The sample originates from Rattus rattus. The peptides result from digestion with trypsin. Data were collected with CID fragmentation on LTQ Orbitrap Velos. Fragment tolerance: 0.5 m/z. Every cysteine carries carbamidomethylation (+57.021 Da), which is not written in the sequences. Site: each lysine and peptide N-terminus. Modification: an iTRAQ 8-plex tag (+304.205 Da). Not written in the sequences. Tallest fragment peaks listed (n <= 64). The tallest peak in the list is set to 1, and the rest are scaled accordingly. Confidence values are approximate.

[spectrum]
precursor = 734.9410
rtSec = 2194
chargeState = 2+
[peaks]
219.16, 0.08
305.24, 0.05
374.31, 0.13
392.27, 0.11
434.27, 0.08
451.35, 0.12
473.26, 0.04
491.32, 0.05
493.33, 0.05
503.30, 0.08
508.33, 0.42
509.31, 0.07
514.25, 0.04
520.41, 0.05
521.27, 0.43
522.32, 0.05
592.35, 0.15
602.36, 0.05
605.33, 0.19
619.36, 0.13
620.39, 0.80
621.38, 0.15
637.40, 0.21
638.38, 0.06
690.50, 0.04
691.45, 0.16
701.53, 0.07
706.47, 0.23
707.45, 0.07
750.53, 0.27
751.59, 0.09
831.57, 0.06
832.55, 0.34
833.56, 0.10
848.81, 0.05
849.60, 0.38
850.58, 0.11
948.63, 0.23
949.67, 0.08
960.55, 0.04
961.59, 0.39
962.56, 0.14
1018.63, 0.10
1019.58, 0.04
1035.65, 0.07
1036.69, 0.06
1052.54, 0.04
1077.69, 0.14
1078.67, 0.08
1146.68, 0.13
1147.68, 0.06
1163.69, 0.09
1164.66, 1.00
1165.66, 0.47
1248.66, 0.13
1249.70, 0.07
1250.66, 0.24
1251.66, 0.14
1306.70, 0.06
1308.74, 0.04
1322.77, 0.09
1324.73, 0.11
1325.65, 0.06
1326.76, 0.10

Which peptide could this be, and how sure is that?
SEVVLEGK (99%)

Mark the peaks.
392.27 [b1], 434.27 [y1-NH3], 451.35 [y1], 491.32 [y2-NH3], 493.33 [a2], 503.30 [b2-H2O], 508.33 [y2], 509.31 [y2 iso1], 521.27 [b2], 522.32 [b2 iso1], 592.35 [a3], 602.36 [b3-H2O], 619.36 [y3-H2O], 620.39 [b3], 621.38 [b3 iso1], 637.40 [y3], 638.38 [y3 iso1], 691.45 [a4], 701.53 [b4-H2O], 750.53 [y4], 751.59 [y4 iso1], 831.57 [y5-H2O], 832.55 [b5], 833.56 [b5 iso1], 849.60 [y5], 850.58 [y5 iso1], 948.63 [y6], 949.67 [y6 iso1], 961.59 [b6], 962.56 [b6 iso1], 1018.63 [b7], 1019.58 [b7 iso1], 1077.69 [y7], 1078.67 [y7 iso1]

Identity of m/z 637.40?
m/z 637.40 is assigned as y3, that is, the last 3 residues (EGK), charge 1+.